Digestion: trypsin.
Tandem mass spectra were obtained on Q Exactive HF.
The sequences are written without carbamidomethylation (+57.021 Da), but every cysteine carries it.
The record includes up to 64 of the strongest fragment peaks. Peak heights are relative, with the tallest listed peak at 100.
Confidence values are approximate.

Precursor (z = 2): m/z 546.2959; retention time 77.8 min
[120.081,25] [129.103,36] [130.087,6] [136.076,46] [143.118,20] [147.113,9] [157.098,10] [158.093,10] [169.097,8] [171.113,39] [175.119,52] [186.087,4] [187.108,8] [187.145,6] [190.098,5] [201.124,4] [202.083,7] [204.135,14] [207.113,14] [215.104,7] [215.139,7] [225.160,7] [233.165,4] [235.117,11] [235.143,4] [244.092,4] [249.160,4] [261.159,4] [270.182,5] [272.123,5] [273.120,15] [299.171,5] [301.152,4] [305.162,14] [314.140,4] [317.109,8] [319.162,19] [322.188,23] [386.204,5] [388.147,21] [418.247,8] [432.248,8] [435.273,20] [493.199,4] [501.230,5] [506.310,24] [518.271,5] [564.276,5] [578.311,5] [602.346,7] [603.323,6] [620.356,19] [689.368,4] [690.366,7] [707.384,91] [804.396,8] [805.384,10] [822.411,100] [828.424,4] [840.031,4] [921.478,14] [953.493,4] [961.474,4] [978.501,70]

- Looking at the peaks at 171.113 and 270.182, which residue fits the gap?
  It works out to 99.069, which fits valine (V) (residue mass 99.068).

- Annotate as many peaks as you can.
  y1+ (175.119); y2+ (322.188); y3+ (435.273); y4+ (506.310); y5+ (620.356); y6+ (707.384); y7+ (822.411); y8+ (921.478); y9+ (978.501); b2+ (171.113); b3+ (270.182); y1-NH3+ (158.093); y2-NH3+ (305.162); y3-NH3+ (418.247); y5-NH3+ (603.323); y6-H2O+ (689.368); y7-H2O+ (804.396); y7-NH3+ (805.384); y9-NH3+ (961.474); a2+ (143.118); internal GV-CO (129.103); internal GV (157.098); internal NA (186.087); internal VD-CO (187.108); internal SN (202.083); internal VD (215.104); internal LF-CO (233.165); internal LF (261.159); internal GVD (272.123); internal SNA (273.120); internal NAL (299.171); internal DSN (317.109); internal SNAL (386.204); internal DSNA (388.147); immonium F (120.081)

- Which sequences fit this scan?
    LGVDSNALFR - 99%

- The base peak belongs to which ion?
  The ion y7+ gives the peak at m/z 822.411; it corresponds to the last 7 residues (DSNALFR), charge 1+.

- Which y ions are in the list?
  y1, y2, y3, y4, y5, y6, y7, y8 and y9.